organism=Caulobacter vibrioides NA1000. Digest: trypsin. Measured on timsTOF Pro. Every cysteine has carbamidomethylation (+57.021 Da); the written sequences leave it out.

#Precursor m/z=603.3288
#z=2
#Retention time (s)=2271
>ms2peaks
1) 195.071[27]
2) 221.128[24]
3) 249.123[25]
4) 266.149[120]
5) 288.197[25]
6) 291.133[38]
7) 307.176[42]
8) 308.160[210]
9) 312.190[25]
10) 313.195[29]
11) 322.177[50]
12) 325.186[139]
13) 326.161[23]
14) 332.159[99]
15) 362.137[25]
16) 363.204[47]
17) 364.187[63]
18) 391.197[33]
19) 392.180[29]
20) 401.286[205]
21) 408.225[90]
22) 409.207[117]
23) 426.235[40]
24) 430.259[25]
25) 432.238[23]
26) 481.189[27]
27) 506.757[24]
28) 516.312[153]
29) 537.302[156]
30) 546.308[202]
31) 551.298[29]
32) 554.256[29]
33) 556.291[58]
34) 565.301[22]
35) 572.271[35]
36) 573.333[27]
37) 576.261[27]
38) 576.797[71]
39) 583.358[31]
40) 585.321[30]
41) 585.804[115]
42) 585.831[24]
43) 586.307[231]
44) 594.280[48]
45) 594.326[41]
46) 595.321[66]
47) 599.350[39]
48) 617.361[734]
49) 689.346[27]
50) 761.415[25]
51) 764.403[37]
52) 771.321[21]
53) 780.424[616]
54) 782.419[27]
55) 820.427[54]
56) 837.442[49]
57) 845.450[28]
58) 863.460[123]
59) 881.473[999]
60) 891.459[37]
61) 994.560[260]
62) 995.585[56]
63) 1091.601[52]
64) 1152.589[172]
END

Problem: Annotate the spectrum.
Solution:
* 401.286 = y3
* 516.312 = y4
* 617.361 = y5
* 780.424 = y6
* 881.473 = y7
* 994.560 = y8
* 1091.601 = y9
* 546.308 = y9^2
* 325.186 = b3
* 426.235 = b4
* 599.350 = y5-18
* 863.460 = y7-18
* 432.238 = y7-18^2
* 537.302 = y9-18^2
* 307.176 = b3-18
* 308.160 = b3-17
* 408.225 = b4-18
* 409.207 = b4-17
* 572.271 = b5-17
* 594.326 = prec-18^2
* 312.190 = internal PLT
* 481.189 = internal TYTD

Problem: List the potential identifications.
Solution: NPLTYTDLIR
Match probability: 99%
Other contenders: none in contention

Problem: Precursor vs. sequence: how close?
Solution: The calculated m/z is 603.3299, so the error is -1.8 ppm.

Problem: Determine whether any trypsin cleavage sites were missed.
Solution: No missed sites.

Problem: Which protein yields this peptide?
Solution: Acyl-acyl carrier protein synthetase (CCNA_01807, A0A0H3C7G6), residues 38 to 47.

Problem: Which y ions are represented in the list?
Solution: y3, y4, y5, y6, y7, y8 and y9.